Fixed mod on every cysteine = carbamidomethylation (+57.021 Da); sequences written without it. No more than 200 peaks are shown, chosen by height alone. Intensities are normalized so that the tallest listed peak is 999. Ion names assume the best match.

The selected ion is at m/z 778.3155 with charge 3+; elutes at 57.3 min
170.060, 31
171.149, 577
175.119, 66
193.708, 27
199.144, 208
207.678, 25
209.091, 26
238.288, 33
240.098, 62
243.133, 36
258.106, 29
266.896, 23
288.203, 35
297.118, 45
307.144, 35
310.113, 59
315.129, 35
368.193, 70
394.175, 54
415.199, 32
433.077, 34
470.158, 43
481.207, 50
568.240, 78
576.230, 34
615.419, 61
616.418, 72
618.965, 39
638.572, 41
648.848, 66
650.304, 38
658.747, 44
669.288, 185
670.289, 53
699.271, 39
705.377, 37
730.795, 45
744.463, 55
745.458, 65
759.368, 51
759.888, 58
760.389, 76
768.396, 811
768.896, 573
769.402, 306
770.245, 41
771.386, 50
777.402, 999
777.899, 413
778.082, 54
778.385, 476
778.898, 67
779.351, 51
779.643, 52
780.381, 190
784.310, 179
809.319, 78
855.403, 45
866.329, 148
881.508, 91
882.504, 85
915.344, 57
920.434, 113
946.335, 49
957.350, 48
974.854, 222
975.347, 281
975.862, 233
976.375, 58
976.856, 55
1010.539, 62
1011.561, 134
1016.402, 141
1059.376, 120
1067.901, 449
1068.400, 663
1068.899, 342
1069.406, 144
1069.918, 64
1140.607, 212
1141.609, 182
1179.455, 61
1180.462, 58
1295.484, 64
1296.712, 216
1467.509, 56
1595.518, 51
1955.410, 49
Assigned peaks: 307.144: y2, 394.175: y3, 481.207: y4, 568.240: y5, 669.288: y6, 784.310: y7, 915.344: y8, 1016.402: y9, 1179.455: y10, 866.329: y15^2, 946.335: y16^2, 974.854: y17^2, 1067.901: y18^2, 199.144: b2, 1059.376: y18-NH3^2, 171.149: a2, 310.113: int GHD, 670.289: y6 M+1, 1068.400: y18^2 M+1, 1068.899: y18^2 M+2, 1069.406: y18^2 M+3, 1180.462: y10 M+1
Assignment: VVWGCDQGHDYTMDTSSSCK - confident
Elemental formula: C95H141N27O36S3
Calculated monoisotopic mass: 2331.9195 Da
Measured neutral mass: 2331.925 Da
Order not fixed by the main ion series: D6-D10, C19-K20

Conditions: Sample: Homo sapiens. MS/MS fragmentation: HCD.